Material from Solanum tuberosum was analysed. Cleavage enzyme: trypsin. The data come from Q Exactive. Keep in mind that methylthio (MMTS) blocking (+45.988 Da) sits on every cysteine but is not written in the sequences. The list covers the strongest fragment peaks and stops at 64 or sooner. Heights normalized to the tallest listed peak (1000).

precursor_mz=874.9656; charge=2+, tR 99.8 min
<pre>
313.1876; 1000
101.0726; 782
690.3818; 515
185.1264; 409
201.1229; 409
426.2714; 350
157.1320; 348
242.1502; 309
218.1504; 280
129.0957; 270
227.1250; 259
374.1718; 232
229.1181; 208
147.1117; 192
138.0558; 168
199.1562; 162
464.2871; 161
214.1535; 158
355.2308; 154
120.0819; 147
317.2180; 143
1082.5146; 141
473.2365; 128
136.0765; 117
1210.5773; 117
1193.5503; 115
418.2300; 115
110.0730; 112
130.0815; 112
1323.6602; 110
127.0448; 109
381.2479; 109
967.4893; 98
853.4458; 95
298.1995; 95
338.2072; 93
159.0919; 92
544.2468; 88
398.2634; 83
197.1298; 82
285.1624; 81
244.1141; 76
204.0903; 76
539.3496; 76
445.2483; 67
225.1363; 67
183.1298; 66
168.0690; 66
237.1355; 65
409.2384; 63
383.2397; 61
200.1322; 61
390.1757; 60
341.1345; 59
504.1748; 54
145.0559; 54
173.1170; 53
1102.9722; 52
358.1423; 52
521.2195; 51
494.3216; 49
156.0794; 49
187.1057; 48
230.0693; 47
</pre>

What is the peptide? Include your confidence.
ALQLLQDNYPEFVAK, 99%

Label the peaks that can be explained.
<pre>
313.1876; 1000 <b3>
101.0726; 782 <?>
690.3818; 515 <y6>
185.1264; 409 <b2>
201.1229; 409 <y2-NH3>
426.2714; 350 <b4>
157.1320; 348 <a2>
242.1502; 309 <internal LQ>
218.1504; 280 <y2>
129.0957; 270 <?>
227.1250; 259 <?>
374.1718; 232 <internal PEF>
229.1181; 208 <?>
147.1117; 192 <y1>
138.0558; 168 <?>
199.1562; 162 <?>
464.2871; 161 <y4>
214.1535; 158 <internal LQ-CO>
355.2308; 154 <?>
120.0819; 147 <F immonium>
317.2180; 143 <y3>
1082.5146; 141 <y9>
473.2365; 128 <internal PEFV>
136.0765; 117 <Y immonium>
1210.5773; 117 <y10>
1193.5503; 115 <y10-NH3>
418.2300; 115 <?>
110.0730; 112 <?>
130.0815; 112 <?>
1323.6602; 110 <y11>
127.0448; 109 <?>
381.2479; 109 <?>
967.4893; 98 <y8>
853.4458; 95 <y7>
298.1995; 95 <?>
338.2072; 93 <?>
159.0919; 92 <?>
544.2468; 88 <?>
398.2634; 83 <?>
197.1298; 82 <?>
285.1624; 81 <?>
244.1141; 76 <?>
204.0903; 76 <?>
539.3496; 76 <?>
445.2483; 67 <?>
225.1363; 67 <?>
183.1298; 66 <?>
168.0690; 66 <?>
237.1355; 65 <?>
409.2384; 63 <?>
383.2397; 61 <?>
200.1322; 61 <?>
390.1757; 60 <?>
341.1345; 59 <?>
504.1748; 54 <?>
145.0559; 54 <?>
173.1170; 53 <?>
1102.9722; 52 <?>
358.1423; 52 <?>
521.2195; 51 <?>
494.3216; 49 <?>
156.0794; 49 <?>
187.1057; 48 <?>
230.0693; 47 <?>
</pre>